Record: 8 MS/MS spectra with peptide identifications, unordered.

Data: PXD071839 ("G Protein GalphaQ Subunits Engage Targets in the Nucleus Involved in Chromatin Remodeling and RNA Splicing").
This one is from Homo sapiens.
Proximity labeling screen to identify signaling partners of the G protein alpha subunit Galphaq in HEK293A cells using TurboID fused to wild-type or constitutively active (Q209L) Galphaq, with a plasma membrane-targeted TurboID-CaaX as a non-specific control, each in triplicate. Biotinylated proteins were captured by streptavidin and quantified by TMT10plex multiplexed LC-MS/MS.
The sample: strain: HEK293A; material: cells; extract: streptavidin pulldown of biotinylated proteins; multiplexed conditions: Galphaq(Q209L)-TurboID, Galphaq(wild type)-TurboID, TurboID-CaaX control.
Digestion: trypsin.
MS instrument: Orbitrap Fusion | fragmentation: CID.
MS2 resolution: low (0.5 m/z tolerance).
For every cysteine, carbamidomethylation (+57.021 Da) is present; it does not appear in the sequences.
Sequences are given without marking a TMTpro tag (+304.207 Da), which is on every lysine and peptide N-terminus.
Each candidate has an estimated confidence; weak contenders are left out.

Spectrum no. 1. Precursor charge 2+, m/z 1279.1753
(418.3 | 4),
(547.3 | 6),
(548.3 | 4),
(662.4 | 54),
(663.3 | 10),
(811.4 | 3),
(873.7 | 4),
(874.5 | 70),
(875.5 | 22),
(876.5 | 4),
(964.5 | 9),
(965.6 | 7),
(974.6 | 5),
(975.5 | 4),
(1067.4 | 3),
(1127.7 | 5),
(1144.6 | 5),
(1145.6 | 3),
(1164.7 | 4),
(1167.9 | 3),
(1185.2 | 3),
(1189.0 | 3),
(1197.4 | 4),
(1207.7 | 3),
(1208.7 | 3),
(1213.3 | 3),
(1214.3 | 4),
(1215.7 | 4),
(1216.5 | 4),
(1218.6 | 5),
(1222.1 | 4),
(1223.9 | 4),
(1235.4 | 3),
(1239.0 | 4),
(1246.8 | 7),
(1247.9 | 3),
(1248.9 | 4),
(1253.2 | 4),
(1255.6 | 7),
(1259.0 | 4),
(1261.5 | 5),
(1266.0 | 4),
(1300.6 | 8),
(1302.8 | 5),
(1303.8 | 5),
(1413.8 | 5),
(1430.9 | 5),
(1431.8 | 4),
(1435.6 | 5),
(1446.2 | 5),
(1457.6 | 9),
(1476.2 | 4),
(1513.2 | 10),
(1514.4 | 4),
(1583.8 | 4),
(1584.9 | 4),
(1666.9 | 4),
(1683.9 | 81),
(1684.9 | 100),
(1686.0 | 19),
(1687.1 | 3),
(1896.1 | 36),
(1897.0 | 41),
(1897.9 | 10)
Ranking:
1. LEDPDPGVQSAAVNVICELAR, probability 90%
Matched intensity: 69%
Annotated peaks: 974.6: y(8) | 1144.6: y(10) | 1215.7: y(11) | 1302.8: y(12) | 1430.9: y(13) | 1683.9: y(16) | 1896.1: y(18) | 418.3: b(1) | 547.3: b(2) | 662.4: b(3) | 874.5: b(5) | 1255.6: b(9) | 1583.8: b(13) | 1666.9: y(16)-NH3 | 663.3: b(3) 13C | 875.5: b(5) 13C | 1145.6: y(10) 13C | 1431.8: y(13) 13C | 1584.9: b(13) 13C | 1684.9: y(16) 13C | 1897.0: y(18) 13C

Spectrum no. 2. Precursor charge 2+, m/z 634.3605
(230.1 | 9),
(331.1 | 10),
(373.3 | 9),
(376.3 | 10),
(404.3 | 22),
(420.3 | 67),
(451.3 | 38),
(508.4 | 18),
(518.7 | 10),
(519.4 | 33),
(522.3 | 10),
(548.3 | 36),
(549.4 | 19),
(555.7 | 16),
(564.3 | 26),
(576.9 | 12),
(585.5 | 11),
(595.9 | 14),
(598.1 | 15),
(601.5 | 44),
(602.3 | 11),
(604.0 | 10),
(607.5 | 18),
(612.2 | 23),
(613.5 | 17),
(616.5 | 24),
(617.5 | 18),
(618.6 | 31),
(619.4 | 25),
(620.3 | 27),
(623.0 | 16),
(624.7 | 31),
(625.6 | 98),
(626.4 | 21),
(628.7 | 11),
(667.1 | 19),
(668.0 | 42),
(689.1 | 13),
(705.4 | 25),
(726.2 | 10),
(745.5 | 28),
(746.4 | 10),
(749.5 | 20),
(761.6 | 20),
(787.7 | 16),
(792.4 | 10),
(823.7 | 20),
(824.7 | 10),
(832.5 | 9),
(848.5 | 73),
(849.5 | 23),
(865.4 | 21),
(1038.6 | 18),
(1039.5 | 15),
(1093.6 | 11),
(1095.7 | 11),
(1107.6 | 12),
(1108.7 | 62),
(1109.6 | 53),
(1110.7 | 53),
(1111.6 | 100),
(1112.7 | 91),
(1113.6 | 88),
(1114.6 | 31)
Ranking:
1. DVLLSSSSR, probability 95%
Matched intensity: 22%
Annotated peaks: 749.5: y(7) | 848.5: y(8) | 420.3: b(1) | 519.4: b(2) | 745.5: b(4) | 832.5: b(5) | 1093.6: b(8) | 331.1: y(3)-H2O | 625.6: precursor-H2O++ | 746.4: b(4) 13C | 849.5: y(8) 13C

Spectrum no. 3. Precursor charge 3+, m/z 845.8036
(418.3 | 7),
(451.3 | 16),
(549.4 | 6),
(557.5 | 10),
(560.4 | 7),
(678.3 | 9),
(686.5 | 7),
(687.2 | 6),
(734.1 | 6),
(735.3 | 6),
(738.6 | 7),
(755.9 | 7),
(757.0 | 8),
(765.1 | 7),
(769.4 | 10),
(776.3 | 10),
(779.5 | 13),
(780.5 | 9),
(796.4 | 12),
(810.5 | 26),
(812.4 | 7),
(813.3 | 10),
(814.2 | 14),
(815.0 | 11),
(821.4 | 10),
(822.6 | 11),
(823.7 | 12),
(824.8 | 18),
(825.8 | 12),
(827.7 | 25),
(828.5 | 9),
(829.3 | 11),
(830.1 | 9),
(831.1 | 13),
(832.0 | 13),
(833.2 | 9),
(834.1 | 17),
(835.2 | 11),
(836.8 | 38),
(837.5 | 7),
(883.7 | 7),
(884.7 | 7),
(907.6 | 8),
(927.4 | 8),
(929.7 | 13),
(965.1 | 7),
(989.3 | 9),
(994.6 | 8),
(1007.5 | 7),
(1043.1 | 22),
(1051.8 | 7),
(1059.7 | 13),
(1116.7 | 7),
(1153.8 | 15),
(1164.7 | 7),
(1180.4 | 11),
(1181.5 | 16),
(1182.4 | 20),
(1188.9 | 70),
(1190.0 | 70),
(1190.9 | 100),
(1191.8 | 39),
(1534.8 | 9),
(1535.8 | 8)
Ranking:
1. LMETQQEEETEKK, probability 90%
Matched intensity: 15%
Annotated peaks: 451.3: y(1) | 883.7: y(2) | 557.5: y(4)++ | 686.5: y(6)++ | 929.7: y(10)++ | 1059.7: y(12)++ | 418.3: b(1) | 549.4: b(2) | 678.3: b(3) | 779.5: b(4) | 907.6: b(5) | 1164.7: b(7) | 1043.1: b(12)++ | 780.5: b(4) 13C

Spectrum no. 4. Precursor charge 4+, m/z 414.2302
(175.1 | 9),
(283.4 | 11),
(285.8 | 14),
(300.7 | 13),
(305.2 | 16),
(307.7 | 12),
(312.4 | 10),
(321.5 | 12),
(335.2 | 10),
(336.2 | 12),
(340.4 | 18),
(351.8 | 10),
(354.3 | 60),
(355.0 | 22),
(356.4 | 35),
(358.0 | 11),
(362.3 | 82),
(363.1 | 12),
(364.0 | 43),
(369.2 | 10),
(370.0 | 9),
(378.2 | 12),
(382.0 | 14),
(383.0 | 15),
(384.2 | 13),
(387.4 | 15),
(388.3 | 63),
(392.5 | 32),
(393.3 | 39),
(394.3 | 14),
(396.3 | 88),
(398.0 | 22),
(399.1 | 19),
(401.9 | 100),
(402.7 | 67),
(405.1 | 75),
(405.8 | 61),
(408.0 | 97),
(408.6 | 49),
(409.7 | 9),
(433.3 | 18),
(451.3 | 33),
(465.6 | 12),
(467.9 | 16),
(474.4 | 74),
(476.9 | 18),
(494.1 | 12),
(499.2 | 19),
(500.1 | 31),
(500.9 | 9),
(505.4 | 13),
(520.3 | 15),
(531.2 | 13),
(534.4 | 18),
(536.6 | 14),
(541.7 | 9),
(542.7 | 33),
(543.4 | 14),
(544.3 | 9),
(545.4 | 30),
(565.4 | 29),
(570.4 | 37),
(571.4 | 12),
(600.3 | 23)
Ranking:
1. QHHSSAHNK, probability 99%
Matched intensity: 21%
Annotated peaks: 451.3: y(1) | 565.4: y(2) | 387.4: y(4)++ | 474.4: y(6)++ | 542.7: y(7)++ | 570.4: b(2) | 354.3: b(3)++ | 398.0: b(4)++ | 476.9: b(6)++ | 545.4: b(7)++ | 571.4: b(2) 13C

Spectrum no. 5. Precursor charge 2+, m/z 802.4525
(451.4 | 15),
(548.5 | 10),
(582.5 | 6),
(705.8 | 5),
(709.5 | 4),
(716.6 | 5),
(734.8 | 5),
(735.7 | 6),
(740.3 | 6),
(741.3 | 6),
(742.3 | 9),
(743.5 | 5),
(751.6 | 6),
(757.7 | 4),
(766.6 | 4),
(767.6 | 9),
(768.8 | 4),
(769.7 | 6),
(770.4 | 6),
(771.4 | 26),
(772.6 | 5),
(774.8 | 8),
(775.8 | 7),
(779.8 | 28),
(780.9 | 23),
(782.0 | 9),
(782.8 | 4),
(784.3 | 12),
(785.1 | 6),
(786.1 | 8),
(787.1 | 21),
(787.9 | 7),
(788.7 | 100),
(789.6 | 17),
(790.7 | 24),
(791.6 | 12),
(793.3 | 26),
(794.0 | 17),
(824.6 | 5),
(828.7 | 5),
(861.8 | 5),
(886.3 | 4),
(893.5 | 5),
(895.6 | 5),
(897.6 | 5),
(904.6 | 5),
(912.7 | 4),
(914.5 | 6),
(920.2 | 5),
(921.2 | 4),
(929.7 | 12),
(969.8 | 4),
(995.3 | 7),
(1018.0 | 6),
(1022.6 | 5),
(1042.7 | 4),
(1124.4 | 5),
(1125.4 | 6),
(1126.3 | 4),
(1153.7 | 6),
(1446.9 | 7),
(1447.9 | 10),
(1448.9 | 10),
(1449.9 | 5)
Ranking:
1. EQFALEMK, probability 90%
Matched intensity: 12%
Annotated peaks: 451.4: y(1) | 582.5: y(2) | 824.6: y(4) | 895.6: y(5) | 1042.7: y(6) | 709.5: b(3) | 893.5: b(5) | 1022.6: b(6) | 793.3: precursor-H2O++

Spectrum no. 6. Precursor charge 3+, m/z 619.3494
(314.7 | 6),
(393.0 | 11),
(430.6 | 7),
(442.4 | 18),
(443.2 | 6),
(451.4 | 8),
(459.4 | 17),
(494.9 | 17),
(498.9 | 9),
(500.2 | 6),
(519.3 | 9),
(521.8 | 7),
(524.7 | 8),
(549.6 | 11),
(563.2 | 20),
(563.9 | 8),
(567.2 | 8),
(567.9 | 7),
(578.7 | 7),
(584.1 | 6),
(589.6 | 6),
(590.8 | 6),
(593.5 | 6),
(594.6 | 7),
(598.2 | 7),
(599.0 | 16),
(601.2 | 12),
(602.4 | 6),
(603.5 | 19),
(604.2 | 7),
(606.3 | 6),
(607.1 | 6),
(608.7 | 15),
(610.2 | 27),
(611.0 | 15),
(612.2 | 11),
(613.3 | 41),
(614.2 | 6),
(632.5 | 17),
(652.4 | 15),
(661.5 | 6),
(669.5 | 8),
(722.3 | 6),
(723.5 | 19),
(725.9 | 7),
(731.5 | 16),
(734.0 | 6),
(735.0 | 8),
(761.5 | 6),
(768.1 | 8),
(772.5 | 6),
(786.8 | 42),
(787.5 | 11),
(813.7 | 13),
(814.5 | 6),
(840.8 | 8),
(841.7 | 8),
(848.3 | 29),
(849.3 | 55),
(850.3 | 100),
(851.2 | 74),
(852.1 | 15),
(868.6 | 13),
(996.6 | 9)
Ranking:
1. SFALHGAHVILACR, probability 99%
Matched intensity: 15%
Annotated peaks: 519.3: y(4) | 632.5: y(5) | 731.5: y(6) | 868.6: y(7) | 996.6: y(9) | 498.9: y(9)++ | 723.5: b(4) | 459.4: b(6)++ | 494.9: b(7)++ | 669.5: b(10)++ | 761.5: b(12)++

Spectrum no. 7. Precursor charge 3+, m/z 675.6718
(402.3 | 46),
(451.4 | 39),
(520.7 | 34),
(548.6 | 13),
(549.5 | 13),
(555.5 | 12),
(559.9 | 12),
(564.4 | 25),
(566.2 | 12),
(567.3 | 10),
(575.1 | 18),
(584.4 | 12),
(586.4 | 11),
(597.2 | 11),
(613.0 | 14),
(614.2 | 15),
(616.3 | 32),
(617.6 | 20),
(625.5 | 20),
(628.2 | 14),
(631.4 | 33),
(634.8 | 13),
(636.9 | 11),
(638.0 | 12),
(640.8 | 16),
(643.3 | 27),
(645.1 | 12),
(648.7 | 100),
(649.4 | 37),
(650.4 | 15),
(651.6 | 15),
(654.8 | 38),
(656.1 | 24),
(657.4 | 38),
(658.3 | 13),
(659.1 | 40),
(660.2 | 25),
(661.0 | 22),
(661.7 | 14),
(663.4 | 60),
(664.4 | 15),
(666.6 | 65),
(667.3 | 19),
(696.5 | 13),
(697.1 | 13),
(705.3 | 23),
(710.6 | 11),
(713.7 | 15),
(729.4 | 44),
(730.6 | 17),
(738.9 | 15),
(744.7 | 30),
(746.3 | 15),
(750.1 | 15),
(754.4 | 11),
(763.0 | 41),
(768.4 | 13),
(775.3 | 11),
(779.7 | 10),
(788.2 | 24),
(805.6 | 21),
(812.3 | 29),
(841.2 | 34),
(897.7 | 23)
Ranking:
1. QSPECENFLDVGLGR, probability 99%
Matched intensity: 24%
Annotated peaks: 402.3: y(4) | 616.3: y(6) | 729.4: y(7) | 746.3: b(4) | 648.7: b(8)++ | 763.0: b(10)++ | 841.2: b(12)++ | 897.7: b(13)++ | 705.3: b(9)++ or y(12)++

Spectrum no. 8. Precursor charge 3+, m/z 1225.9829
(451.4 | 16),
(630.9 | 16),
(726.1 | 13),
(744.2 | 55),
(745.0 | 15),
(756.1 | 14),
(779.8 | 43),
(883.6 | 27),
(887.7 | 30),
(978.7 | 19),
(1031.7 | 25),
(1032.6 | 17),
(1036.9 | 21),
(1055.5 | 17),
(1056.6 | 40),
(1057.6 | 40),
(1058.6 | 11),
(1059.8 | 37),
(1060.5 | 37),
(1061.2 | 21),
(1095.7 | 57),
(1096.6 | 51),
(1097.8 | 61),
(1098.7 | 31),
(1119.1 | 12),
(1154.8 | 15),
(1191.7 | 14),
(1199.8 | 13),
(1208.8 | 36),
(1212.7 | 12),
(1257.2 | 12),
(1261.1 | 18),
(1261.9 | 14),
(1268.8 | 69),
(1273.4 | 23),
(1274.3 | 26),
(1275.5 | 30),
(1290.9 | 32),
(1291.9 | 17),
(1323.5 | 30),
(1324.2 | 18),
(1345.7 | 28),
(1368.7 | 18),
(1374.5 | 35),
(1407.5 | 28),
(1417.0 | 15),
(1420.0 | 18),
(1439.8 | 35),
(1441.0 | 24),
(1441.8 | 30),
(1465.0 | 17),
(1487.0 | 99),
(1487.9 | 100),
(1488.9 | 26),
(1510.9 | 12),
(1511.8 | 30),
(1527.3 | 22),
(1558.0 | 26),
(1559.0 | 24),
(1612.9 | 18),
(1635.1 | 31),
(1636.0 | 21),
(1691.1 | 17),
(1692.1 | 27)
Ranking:
1. YEQFALYGYATTADGYAPEYPLPLIIK, probability 90%
Matched intensity: 47%
Annotated peaks: 451.4: y(1) | 887.7: y(5) | 1097.8: y(7) | 630.9: y(8)++ | 1487.0: y(10) | 744.2: y(10)++ | 1558.0: y(11) | 779.8: y(11)++ | 1119.1: y(18)++ | 1056.6: b(6) | 1439.8: b(9) | 1510.9: b(10) | 756.1: b(10)++ | 978.7: b(15)++ | 1060.5: b(16)++ | 1095.7: b(17)++ | 1208.8: b(19)++ | 883.6: b(13)-H2O++ | 1199.8: b(19)-H2O++ | 1191.7: a(7) or y(19)-H2O++ | 1098.7: y(7) 13C | 1441.0: b(9) 13C | 1487.9: y(10) 13C | 1559.0: y(11) 13C